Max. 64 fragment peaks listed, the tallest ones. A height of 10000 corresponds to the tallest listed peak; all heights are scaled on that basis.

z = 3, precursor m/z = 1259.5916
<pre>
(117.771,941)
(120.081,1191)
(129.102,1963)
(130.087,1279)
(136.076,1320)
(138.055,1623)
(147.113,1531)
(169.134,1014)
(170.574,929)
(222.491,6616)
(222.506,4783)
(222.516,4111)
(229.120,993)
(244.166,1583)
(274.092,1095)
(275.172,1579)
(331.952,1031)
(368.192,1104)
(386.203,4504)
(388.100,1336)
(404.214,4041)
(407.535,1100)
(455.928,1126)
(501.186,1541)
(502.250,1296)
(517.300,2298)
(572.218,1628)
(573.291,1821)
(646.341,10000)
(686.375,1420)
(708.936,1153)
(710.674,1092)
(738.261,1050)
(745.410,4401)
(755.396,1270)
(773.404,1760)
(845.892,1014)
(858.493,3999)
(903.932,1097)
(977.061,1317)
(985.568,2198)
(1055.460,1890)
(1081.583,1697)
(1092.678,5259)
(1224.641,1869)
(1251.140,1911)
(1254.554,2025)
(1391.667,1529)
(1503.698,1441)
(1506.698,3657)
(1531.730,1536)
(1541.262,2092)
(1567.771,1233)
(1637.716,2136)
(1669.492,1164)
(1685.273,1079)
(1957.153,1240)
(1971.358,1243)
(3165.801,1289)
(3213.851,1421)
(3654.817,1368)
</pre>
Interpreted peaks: 129.102 (y1-H2O), 130.087 (y1-NH3), 147.113 (y1), 229.120 (int LD), 275.172 (y2), 386.203 (y3-H2O), 404.214 (y3), 502.250 (b5), 517.300 (y4), 573.291 (b6), 646.341 (y5), 686.375 (b7), 745.410 (y6), 755.396 (b8-H2O), 773.404 (b8), 858.493 (y7), 1224.641 (b12), 1391.667 (y11), 1506.698 (y12), 1567.771 (b15)
Likeliest peptide: ATLDTALSPPKEPMDMEAQLMDC[Carbamidomethyl]QNMLVEIEQK
Confidence: 0.99
Modifications: carbamidomethylation on C23
Chemical formula: C158H262N40O56S5
Precursor error: +1.1 ppm
Explained intensity: 42%
Bond coverage: 15 of 32
Protein: Nesprin-1 (SYNE1, Q8NF91)
Taxon: Homo sapiens
Stretches of unproven order: A1-T5, P9-E12, P13-D15, M16-M21, C23-M26

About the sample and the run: The sample material stems from Homo sapiens. Recorded for this sample: material: kidney tissue; method: LC-MS/MS, Q Exactive HF. The proteins were cleaved with trypsin. Fragmented by HCD.